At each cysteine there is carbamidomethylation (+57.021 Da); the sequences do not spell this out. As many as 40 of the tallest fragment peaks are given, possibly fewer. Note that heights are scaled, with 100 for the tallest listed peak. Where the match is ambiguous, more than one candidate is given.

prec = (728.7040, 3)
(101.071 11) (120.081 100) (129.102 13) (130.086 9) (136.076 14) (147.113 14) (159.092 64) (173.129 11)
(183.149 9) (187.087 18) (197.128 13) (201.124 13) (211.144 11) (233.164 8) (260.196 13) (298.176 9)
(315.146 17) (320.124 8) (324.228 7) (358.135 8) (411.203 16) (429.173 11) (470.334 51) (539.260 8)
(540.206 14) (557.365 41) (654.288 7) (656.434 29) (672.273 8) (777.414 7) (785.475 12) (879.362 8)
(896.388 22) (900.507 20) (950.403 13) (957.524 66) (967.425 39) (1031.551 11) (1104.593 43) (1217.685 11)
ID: [Gln->pyro-Glu]-QIWQDNQALFGDEVSPLLK - firm, 99%
Calculated mass: 2183.0899 Da; Precursor mass error: +0.1 ppm; Matched intensity: 87%; Protein match: Negative elongation factor B (NELFB, Q8WX92); Organism: Homo sapiens; Precursor neutral mass: 2183.090 Da; Residues the ladder does not order: Q1-W3, N6-Q7, P16-L17
Matched peaks: 101.071: immonium Q | 120.081: immonium F | 129.102: y1-H2O | 130.086: y1-NH3 | 147.113: y1 | 159.092: immonium W | 183.149: int PL-CO | 197.128: a2 | 211.144: int PL | 260.196: y2 | 298.176: int SPL | 315.146: int WQ | 320.124: int FGD | 324.228: int PLL | 358.135: int QDN | 411.203: b3 | 429.173: int DNQA | 470.334: y4 | 539.260: b4 | 557.365: y5 | 654.288: b5 | 656.434: y6 | 785.475: y7 | 879.362: b7-NH3 | 896.388: b7 | 900.507: y8 | 950.403: b8-NH3 | 957.524: y9 | 967.425: b8 | 1104.593: y10 | 1217.685: y11

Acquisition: Species of origin: Homo sapiens. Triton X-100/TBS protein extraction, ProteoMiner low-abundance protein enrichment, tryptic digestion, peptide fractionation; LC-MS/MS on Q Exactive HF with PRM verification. Experimental condition: material: kidney tissue; method: LC-MS/MS, Q Exactive HF. The protease used was trypsin. Peptide fragmentation: HCD.